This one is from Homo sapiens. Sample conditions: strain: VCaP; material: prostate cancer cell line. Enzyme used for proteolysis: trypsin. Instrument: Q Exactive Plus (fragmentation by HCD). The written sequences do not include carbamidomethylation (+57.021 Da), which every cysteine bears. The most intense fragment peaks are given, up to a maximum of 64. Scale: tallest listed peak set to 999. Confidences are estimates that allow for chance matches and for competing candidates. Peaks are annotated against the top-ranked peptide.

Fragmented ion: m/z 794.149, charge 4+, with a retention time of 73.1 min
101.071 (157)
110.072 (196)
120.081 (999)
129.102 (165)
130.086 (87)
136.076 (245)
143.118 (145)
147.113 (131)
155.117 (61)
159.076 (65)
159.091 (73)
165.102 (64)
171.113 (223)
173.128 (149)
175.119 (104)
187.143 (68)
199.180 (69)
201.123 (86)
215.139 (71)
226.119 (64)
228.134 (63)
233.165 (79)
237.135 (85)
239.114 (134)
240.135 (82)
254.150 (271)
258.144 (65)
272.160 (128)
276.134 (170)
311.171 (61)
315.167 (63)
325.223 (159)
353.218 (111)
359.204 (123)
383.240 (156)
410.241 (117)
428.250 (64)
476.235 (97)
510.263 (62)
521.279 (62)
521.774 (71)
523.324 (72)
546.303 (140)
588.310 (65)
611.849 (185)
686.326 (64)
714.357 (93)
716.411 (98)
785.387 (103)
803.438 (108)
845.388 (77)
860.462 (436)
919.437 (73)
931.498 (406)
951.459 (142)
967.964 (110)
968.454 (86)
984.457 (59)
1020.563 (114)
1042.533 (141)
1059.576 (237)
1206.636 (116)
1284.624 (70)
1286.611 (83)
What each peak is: 101.071 (immonium Q), 110.072 (immonium H), 120.081 (immonium F), 129.102 (y1-H2O), 130.086 (y1-NH3), 136.076 (immonium Y), 143.118 (a2), 147.113 (y1), 159.076 (int GT), 171.113 (b2), 173.128 (int TV-CO), 201.123 (int TV), 237.135 (int HV), 240.135 (int GTV-H2O), 254.150 (b3-H2O), 258.144 (int GTV), 272.160 (b3), 276.134 (int FQ), 311.171 (y9+++), 315.167 (int GTVG), 353.218 (b4-H2O), 383.240 (y3), 410.241 (b5-H2O), 428.250 (b5), 521.279 (y10-H2O++), 521.774 (y10-NH3++), 523.324 (b6-H2O), 546.303 (y4), 716.411 (y6), 803.438 (y7), 860.462 (y8), 931.498 (y9), 1042.533 (y10-NH3), 1206.636 (y11)
Suggested sequence: IGTVGIASYDYHQGSGTFLFQAGSGIYHVK
Estimated confidence: 90%
Other possibilities: n/a
Formula: C146H213N37O43
Intensity explained: 67%
Cleavages seen: 11 of 29
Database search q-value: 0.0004
Protein: Dipeptidyl peptidase 8 (DPP8, Q6V1X1)
Residues: 161-190
Protein's organism: Homo sapiens
Precursor neutral mass: 3172.567 Da
Order not fixed by the main ion series: I1-G2, V4-G5, I6-L19, F20-Q21, G25-I26, H28-V29